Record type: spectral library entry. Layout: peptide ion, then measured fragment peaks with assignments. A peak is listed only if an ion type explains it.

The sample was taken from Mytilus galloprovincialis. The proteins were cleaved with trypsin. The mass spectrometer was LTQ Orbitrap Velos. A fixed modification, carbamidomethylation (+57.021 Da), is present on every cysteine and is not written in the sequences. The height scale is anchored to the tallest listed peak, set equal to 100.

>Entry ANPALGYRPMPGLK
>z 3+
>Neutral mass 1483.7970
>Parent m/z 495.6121
129.103 = 16% = y1-18
130.087 = 12% = y1-17
136.076 = 24% = imm Y
141.103 = 25% = PA-28 internal
147.113 = 22% = y1
155.082 = 13% = PG internal
157.134 = 8% = AL-28 internal
158.093 = 11% = a2
169.062 = 43% = b2-17
169.098 = 42% = PA internal
185.129 = 6% = AL internal
186.088 = 39% = b2
193.098 = 20% = GY-28 internal
221.093 = 11% = GY internal
260.198 = 10% = y2
266.115 = 8% = b3-17
268.167 = 8% = PGL internal
282.182 = 9% = PAL internal
283.144 = 8% = b3
414.273 = 28% = y4
433.915 = 42% = y12^3+
509.781 = 24% = y9^2+
566.323 = 45% = y10^2+
601.842 = 49% = y11^2+
642.366 = 8% = y6
650.369 = 100% = y12^2+
658.369 = 5% = PALGYR internal
1018.554 = 14% = y9
1131.640 = 11% = y10
1202.678 = 7% = y11
Certainty: high

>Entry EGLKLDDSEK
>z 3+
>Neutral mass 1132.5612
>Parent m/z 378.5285
129.102 = 100% = y1-18
130.086 = 24% = y1-17
147.113 = 41% = y1
169.061 = 19% = b2-18
185.056 = 22% = DS-18 internal
201.124 = 9% = LD-28 internal
203.066 = 15% = DS internal
205.623 = 8% = b4-18^2+
229.118 = 23% = LD internal
231.062 = 12% = DD internal
239.610 = 8% = y4^2+
242.186 = 15% = LK internal
258.145 = 24% = y2-18
276.155 = 14% = y2
353.666 = 11% = y6^2+
357.213 = 19% = KLD internal
363.187 = 53% = y3
408.708 = 15% = y7-18^2+
409.203 = 19% = y7-17^2+
410.240 = 39% = b4-18
417.714 = 48% = y7^2+
460.201 = 9% = y4-18
474.255 = 16% = y8^2+
478.214 = 74% = y4
502.766 = 28% = y9^2+
523.322 = 39% = b5-18
575.230 = 12% = y5-18
593.240 = 60% = y5
638.349 = 21% = b6-18
688.313 = 9% = y6-18
706.325 = 21% = y6
Certainty: high

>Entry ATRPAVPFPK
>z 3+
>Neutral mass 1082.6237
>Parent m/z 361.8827
120.081 = 5% = imm F
129.102 = 7% = y1-18
130.086 = 5% = y1-17
141.102 = 7% = PA-28 internal
143.118 = 8% = AV-28 internal
147.113 = 16% = y1
155.082 = 7% = b2-18
169.097 = 10% = PA internal
171.113 = 6% = AV internal
173.092 = 5% = b2
197.129 = 3% = VP internal
226.155 = 15% = y2-18
244.166 = 94% = y2
244.647 = 46% = y4^2+
249.145 = 7% = b5^2+
254.162 = 5% = RP internal
258.157 = 3% = TR internal
268.165 = 4% = PAV internal
298.679 = 10% = b6^2+
301.198 = 4% = a3
312.166 = 5% = b3-17
329.193 = 22% = b3
391.235 = 11% = y3
398.251 = 5% = a4
426.246 = 8% = b4
456.278 = 6% = y8^2+
469.288 = 43% = a5
488.287 = 70% = y4
497.282 = 100% = b5
506.800 = 11% = y9^2+
568.357 = 11% = a6
596.351 = 26% = b6
Certainty: high

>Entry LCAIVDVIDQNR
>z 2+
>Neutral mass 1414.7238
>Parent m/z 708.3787
133.044 = 9% = imm C(cam)
157.134 = 45% = AI-28 internal
158.093 = 15% = y1-17
175.120 = 47% = y1
185.129 = 21% = AI internal
185.166 = 23% = IV-28 internal
187.109 = 38% = VD-28 internal
201.124 = 9% = ID-28 internal
204.081 = 65% = CA-28 internal
213.161 = 15% = IV internal
215.104 = 43% = VD internal
229.119 = 10% = ID internal
232.077 = 50% = CA internal
244.095 = 18% = DQ internal
246.129 = 34% = a2
272.137 = 25% = y2-17
274.124 = 100% = b2
289.164 = 10% = y2
314.173 = 14% = VDV internal
317.167 = 8% = a3
328.189 = 23% = IVD internal
345.161 = 97% = b3
399.223 = 10% = AIVD internal
400.195 = 17% = y3-17
417.223 = 82% = y3
515.224 = 9% = y4-17
532.250 = 17% = y4
645.336 = 18% = y5
744.404 = 48% = y6
859.433 = 47% = y7
958.500 = 55% = y8
1071.582 = 22% = y9
1142.621 = 33% = y10
Certainty: high